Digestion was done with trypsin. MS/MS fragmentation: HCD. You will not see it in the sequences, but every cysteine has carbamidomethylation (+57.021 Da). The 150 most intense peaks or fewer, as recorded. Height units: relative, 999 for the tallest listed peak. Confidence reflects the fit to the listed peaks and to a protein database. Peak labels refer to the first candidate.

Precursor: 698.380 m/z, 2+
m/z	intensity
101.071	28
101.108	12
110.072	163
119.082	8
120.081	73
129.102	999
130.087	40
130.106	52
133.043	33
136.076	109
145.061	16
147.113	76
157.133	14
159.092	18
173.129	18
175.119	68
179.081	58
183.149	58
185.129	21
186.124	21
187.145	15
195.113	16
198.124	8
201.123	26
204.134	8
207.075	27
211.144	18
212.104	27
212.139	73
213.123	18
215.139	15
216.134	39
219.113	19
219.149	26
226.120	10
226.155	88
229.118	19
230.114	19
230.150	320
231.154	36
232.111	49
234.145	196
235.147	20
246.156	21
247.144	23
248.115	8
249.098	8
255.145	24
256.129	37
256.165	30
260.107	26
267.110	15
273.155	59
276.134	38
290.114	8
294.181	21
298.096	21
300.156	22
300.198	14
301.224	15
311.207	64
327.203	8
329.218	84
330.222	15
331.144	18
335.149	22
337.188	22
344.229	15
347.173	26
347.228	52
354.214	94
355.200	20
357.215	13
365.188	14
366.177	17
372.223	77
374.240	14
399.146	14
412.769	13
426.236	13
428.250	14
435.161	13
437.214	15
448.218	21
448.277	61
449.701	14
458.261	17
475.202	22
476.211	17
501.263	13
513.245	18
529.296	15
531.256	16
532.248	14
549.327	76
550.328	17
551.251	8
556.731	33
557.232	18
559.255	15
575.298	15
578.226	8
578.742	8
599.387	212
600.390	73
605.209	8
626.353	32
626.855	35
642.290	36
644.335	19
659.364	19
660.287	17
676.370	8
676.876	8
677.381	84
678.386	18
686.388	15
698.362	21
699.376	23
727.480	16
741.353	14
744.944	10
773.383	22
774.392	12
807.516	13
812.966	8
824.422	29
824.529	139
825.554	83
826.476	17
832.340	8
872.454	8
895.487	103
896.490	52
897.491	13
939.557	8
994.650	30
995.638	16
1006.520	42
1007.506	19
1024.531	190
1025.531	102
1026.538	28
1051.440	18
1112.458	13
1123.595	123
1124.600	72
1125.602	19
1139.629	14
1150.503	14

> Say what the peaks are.
  147.113 y1
  234.145 y2
  347.228 y3
  448.277 y4
  549.327 y5
  677.381 y6
  895.487 y8
  1024.531 y9
  1123.595 y10
  626.353 y11++
  145.061 b1
  273.155 b2
  372.223 b3
  501.263 b4
  129.102 y1-H2O
  130.087 y1-NH3
  216.134 y2-H2O
  329.218 y3-H2O
  1006.520 y9-H2O
  1007.506 y9-NH3
  255.145 b2-H2O
  256.129 b2-NH3
  354.214 b3-H2O
  355.200 b3-NH3
  344.229 a3
  300.156 internal VEA
  347.173 internal AFQ
  357.215 internal KVE
  428.250 internal KVEA
  448.218 internal AFQT
  476.211 internal EAFQ
  101.071 imm Q
  101.108 imm K
  120.081 imm F
  130.106 y1-H2O iso1
  235.147 y2 iso1
  330.222 y3-H2O iso1
  550.328 y5 iso1
  626.855 y11++ iso1
  678.386 y6 iso1
  896.490 y8 iso1
  897.491 y8 iso2
  1025.531 y9 iso1
  1026.538 y9 iso2
  1124.600 y10 iso1
  1125.602 y10 iso2

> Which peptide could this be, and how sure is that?
[+43.0058]-TKVEAFQTTISK (confidence 0.99)

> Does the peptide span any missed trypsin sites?
n = 1; after K2.